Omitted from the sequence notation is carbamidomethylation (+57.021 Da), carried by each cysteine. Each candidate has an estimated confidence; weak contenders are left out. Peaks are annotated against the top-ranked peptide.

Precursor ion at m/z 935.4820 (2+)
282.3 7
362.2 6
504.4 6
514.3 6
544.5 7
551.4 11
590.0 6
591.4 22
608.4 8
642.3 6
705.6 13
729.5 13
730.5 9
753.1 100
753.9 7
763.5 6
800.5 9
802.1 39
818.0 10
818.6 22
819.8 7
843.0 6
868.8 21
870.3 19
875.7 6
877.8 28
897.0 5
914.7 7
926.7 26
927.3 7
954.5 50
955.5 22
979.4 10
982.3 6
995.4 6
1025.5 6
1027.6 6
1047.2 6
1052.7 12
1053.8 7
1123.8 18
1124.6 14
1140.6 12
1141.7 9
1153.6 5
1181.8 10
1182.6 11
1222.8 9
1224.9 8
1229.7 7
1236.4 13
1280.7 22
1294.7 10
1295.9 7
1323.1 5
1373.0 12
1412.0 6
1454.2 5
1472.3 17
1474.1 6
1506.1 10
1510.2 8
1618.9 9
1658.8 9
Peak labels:
642.3: y6
1052.7: y12
1222.8: y14 +GL
1506.1: y17 +LLG
802.1: y18++ +P
705.6: b8
818.6: b9 +L
875.7: b10 +G
1373.0: b17
1472.3: b18 +V
544.5: y6-H3PO4
729.5: y9-H3PO4
800.5: y10-H3PO4
954.5: y12-H3PO4
1181.8: y15-H3PO4
1294.7: y16-H3PO4
753.1: y18-H3PO4++
1454.2: b18-H2O
591.4: b6 or y15-H3PO4++
926.7: precursor-H2O++
819.8: b9 M+1
955.5: y12-H3PO4 M+1
1053.8: y12 M+1
Peptide matches:
1) GPLPLLGGLGPAGGASGVGS(+79.97)R, probability 0.70
2) GPLPLLGGLGPAGGAS(+79.97)GVGSR, probability 0.30
The doubt is over which residue is modified.
Neutral mass: 1868.949 Da

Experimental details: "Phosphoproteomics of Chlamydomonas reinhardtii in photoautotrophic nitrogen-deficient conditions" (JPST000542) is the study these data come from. Experimental condition: organism: Chlamydomonas reinhardtii; material: cells; genotype: tar1-1 mutant; medium: photoautotrophic, nitrogen-deficient, air with 5% CO2. The proteins were cleaved with trypsin. These spectra were measured on LTQ Orbitrap. MS2 resolution: low (0.5 m/z tolerance).